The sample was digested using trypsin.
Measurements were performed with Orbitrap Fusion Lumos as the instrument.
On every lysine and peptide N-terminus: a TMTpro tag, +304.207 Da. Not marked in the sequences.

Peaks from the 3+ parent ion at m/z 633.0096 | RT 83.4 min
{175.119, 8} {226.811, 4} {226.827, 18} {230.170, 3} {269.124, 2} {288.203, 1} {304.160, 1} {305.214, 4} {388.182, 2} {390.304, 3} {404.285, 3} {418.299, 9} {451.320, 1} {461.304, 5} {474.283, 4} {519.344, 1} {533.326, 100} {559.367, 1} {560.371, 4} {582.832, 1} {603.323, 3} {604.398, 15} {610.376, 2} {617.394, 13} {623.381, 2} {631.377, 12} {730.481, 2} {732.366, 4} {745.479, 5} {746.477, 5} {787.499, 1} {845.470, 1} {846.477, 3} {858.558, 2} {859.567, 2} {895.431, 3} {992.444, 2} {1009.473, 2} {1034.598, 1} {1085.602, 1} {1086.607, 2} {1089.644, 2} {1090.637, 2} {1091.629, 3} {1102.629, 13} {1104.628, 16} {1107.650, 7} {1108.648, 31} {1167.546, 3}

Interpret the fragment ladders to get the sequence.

Converting the precursor at m/z 633.0096 (3+) to neutral mass gives 1896.007 Da.

y ladder from the C-terminus, baseline water + proton = 19.018:
y1 175.119: +156.101 = R
y2 288.203: +113.084 = L/I
y3 474.283: +186.080 = W
y4 603.323: +129.040 = E
y5 732.366: +129.043 = E
y6 895.431: +163.065 = Y
y7 1009.473: +114.042 = N
y9 1167.546: +158.073 = a gap consistent with A + S, or G + T
Spacing between the final y ion and MH+: 729.47 = a stretch that the mass alone does not identify

b ladder from the N-terminus, baseline proton = 1.007:
b1 404.285: +403.278 = V with the terminal +304.21
b2 461.304: +57.019 = G
b3 560.371: +99.067 = V
b4 617.394: +57.023 = G
b5 730.481: +113.087 = L/I
b6 787.499: +57.018 = G

Given the precursor mass, the b ion at 787.499 and the y ion at 1009.473 break bonds that are 101.05 apart: T

VGVGLGTNYEEWLR, calculated mass 1896.007 Da, is the peptide that was matched. The steps do not tell L from I, so the letters chosen there are not shown by the ladders.

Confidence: very strong, 99%
Peak annotations:
  617.394 b4
  175.119 y1
  461.304 b2
  560.371 b3
  305.214 intact tag
  474.283 y3
  732.366 y5
  895.431 y6
  1167.546 y9
  603.323 y4
  404.285 b1
  730.481 b5
  1009.473 y7
  992.444 y7-NH3
  787.499 b6
  288.203 y2
Probably co-isolated: IVDLLTER (2+, m/z 631.89): y2 304.160, y5 631.377, b4 745.479, y7 845.470, b5 858.558